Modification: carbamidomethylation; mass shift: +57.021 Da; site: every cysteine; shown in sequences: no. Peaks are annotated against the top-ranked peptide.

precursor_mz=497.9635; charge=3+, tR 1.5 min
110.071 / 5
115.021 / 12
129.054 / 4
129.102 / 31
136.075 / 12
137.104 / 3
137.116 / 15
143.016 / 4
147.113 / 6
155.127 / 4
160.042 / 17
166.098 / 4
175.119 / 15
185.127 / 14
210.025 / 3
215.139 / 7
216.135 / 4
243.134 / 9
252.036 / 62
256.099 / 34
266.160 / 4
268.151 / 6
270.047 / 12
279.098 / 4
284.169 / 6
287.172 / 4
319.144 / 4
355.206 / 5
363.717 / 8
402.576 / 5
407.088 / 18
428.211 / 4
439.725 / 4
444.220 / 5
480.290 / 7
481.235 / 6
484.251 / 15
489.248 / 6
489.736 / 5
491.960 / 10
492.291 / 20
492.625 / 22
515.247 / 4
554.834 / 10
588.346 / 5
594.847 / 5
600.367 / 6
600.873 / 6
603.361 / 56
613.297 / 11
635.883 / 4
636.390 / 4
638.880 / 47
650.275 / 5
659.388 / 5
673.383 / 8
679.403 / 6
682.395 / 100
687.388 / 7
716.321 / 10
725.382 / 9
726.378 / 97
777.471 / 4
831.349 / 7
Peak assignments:
| m/z | ion |
|---|---|
| 175.12 | y1 |
| 554.83 | y10(2+) |
| 603.36 | y11(2+) |
| 402.58 | y11(3+) |
| 638.88 | y12(2+) |
| 682.40 | y13(2+) |
| 216.14 | b2 |
| 287.17 | b3 |
| 659.39 | b13(2+) |
| 594.85 | y11-NH3(2+) |
| 491.96 | precursor-H2O(3+) |
| 492.29 | precursor-NH3(3+) |
| 110.07 | immonium H |
| 492.63 | precursor-NH3(3+)+i |
Possible peptides:
#1 KSAPSTGGVK(+42.05)KPHR (unlikely)
#2 KSAPSTGGVKK(+42.05)PHR (unlikely)
The doubt is over which residue is modified.
Neutral mass: 1490.869 Da

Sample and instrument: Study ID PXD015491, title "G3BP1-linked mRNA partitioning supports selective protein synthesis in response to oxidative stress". The sample is from Homo sapiens. Enzyme used for proteolysis: trypsin. Acquisition: HCD on Orbitrap Fusion Lumos.